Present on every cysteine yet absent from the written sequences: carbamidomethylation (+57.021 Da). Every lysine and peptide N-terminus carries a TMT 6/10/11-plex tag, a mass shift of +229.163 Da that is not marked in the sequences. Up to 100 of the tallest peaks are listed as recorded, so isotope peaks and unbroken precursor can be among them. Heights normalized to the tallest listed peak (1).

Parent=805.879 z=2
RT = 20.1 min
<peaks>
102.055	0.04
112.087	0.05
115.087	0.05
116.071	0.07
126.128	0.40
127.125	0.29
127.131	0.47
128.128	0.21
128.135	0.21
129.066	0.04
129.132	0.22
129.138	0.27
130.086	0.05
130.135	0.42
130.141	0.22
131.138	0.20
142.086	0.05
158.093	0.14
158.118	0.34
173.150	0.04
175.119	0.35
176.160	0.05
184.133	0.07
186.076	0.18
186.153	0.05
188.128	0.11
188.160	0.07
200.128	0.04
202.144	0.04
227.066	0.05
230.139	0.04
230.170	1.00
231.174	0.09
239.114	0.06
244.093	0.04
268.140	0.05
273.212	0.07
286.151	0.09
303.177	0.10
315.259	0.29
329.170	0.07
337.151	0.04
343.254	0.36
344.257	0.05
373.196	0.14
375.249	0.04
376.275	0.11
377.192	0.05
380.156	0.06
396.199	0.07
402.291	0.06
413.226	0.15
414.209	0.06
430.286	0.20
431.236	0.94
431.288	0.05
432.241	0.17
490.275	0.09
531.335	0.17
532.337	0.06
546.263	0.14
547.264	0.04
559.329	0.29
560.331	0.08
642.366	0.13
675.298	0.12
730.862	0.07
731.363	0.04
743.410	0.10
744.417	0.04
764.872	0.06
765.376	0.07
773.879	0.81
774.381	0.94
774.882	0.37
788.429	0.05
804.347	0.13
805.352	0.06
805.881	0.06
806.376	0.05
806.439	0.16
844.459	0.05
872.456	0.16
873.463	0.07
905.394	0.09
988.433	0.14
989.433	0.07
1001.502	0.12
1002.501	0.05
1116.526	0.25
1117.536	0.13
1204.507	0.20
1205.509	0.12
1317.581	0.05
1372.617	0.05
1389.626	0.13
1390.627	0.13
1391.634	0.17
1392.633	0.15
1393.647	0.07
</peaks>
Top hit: LSEM[+15.9949]TEQ[+0.9840]DQQR - secure, 99%
Molecular formula: C61[13C]4H108N17[15N]O27S; Intensity explained: 76%; Cleavages seen: 8 of 10; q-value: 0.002; From protein: Creatine kinase S-type, mitochondrial (Ckmt2, Q6P8J7); Protein's organism: Mus musculus
Ions assigned: cleaved tag 230.170 | p-CH4SO²⁺ isotope 774.381 | y3 431.236 | p-CH4SO²⁺ 773.879 | tag reporter 127.131 | tag reporter 130.135 | tag reporter 126.128 | p-CH4SO²⁺ 2nd isotope 774.882 | b1 343.254 | y1 175.119 | tag reporter 127.125 | b3 559.329 | a1 315.259 | tag reporter 129.138 | b8-CH4SO 1116.526 | tag reporter 130.141 | tag reporter 129.132 | tag reporter 128.135 | tag reporter 128.128 | b2 430.286 | tag reporter 131.138 | y10-CH4SO 1204.507 | y3 isotope 432.241 | a3 531.335 | b6-CH4SO 872.456 | y3-H2O 413.226 | y4 546.263 | y8-CH4SO 988.433 | y1-NH3 158.093 | b4-CH4SO 642.366 | b8-CH4SO isotope 1117.536 | y10-CH4SO isotope 1205.509 | b7-CH4SO 1001.502 | b5-CH4SO 743.410 | y2 303.177 | cleaved tag isotope 231.174 | y7 905.394 | y2-NH3 286.151 | b3 isotope 560.331 | b6-CH4SO isotope 873.463 | y8-CH4SO isotope 989.433 | y3-NH3 414.209 | a3 isotope 532.337 | p²⁺ 805.881 | a2 402.291 | b1 isotope 344.257 | p²⁺ isotope 806.376 | b7-CH4SO isotope 1002.501 | b2 isotope 431.288 | Imm-R-NH3 112.087 | y4 isotope 547.264 | Imm-E 102.055 | b5-CH4SO isotope 744.417

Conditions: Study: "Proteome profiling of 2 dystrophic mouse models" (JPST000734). The sample material stems from Mus musculus. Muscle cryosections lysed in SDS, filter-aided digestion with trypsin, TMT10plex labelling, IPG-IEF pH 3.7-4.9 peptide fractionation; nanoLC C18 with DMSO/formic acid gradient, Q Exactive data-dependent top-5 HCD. Recorded for this sample: strain: C57BL/6 background; material: tibialis anterior muscle; health: mixed: healthy and Duchenne muscular dystrophy models; time: 80 weeks of age; multiplexed genotypes: wild type, mdx, mdx52 (3 mice each); fraction: IEF fraction 16. The peptides come from proteins digested with trypsin. MS/MS on Q Exactive, fragmentation by HCD.